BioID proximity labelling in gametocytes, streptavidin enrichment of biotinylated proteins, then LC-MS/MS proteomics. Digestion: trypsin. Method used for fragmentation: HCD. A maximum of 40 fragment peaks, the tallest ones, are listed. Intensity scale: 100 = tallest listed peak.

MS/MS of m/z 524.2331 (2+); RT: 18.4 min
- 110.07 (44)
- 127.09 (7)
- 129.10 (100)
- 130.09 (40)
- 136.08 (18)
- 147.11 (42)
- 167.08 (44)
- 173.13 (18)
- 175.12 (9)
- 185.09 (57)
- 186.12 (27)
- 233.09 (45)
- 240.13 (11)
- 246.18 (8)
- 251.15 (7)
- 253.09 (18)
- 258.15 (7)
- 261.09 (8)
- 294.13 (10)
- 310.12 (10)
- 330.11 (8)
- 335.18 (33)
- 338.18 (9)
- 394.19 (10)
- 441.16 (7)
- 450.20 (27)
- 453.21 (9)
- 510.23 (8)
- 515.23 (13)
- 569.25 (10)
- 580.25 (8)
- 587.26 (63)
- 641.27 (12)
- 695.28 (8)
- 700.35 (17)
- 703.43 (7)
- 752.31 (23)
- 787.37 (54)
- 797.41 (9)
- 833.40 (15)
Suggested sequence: EMSIHDGMK, 0.99
Precursor mass error: -0.8 ppm
Order not fixed by the main ion series: E1-M2, G7-M8
Peak annotations:
m/z 110.07: H immonium
m/z 129.10: y1-H2O
m/z 130.09: y1-NH3
m/z 147.11: y1
m/z 233.09: a2
m/z 251.15: internal IH
m/z 253.09: internal HD
m/z 261.09: b2
m/z 294.13: y5^2
m/z 310.12: internal HDG
m/z 330.11: b3-H2O
m/z 335.18: y3
m/z 338.18: internal SIH
m/z 394.19: y7^2
m/z 441.16: internal HDGM
m/z 450.20: y4
m/z 453.21: internal SIHD
m/z 515.23: parent-H2O^2
m/z 569.25: y5-H2O
m/z 580.25: b5-H2O
m/z 587.26: y5
m/z 695.28: b6-H2O
m/z 700.35: y6
m/z 752.31: b7-H2O
m/z 787.37: y7